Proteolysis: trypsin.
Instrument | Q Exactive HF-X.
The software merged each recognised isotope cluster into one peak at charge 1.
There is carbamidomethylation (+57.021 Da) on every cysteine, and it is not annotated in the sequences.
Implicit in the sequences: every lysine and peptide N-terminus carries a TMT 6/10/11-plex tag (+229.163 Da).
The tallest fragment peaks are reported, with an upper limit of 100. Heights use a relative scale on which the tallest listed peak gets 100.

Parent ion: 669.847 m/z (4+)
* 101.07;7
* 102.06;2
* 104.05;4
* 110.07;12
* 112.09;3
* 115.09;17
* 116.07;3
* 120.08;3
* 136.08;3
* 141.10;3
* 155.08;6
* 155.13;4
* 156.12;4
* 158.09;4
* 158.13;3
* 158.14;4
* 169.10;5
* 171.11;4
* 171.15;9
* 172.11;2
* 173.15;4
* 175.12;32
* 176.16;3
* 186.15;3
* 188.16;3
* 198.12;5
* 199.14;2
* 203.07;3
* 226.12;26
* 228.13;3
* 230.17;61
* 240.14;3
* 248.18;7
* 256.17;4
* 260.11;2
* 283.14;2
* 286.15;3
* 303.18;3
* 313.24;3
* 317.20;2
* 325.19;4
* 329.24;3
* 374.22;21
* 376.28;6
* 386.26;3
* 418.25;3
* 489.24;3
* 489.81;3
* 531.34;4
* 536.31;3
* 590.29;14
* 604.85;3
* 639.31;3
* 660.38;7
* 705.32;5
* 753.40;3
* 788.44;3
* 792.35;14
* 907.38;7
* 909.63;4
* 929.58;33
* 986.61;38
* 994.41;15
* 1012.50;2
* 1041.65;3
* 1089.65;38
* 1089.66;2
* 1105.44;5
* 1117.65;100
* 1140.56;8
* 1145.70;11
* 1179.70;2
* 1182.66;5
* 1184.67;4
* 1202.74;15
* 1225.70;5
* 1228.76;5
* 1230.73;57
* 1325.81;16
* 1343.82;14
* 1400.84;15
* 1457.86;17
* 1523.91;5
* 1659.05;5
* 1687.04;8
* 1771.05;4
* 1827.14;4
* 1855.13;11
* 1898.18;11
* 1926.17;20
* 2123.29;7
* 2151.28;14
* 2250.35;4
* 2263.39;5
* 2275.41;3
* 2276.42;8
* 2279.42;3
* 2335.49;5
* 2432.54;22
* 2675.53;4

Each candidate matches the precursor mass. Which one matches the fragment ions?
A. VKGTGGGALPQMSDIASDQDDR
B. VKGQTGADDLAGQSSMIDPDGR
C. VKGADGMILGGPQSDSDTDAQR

Candidate C.

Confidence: 99%
Fragment annotation:
- 175.12: y1 +R
- 303.18: y2 +Q
- 374.22: y3 +A
- 489.24: y4 +D
- 590.29: y5 +T
- 705.32: y6 +D
- 792.35: y7 +S
- 907.38: y8 +D
- 994.41: y9 +S
- 329.24: b1 +V
- 929.58: b5
- 986.61: b6 +G
- 1117.65: b7 +M
- 1230.73: b8 +I
- 1343.82: b9 +L
- 1400.84: b10 +G
- 1457.86: b11 +G
- 158.09: y1-NH3
- 286.15: y2-NH3
- 1105.44: y10-NH3
- 1325.81: b9-H2O
- 1089.65: a7
- 1202.74: a8
- 155.08: int. GP
- 171.11: int. LG
- 198.12: int. PQ-CO
- 203.07: int. SD
- 226.12: int. PQ
- 228.13: int. LGG
- 283.14: int. GPQ
- 325.19: int. LGGP
- 101.07: immonium Q
- 104.05: immonium M
- 112.09: immonium R-NH3
- 230.17: whole tag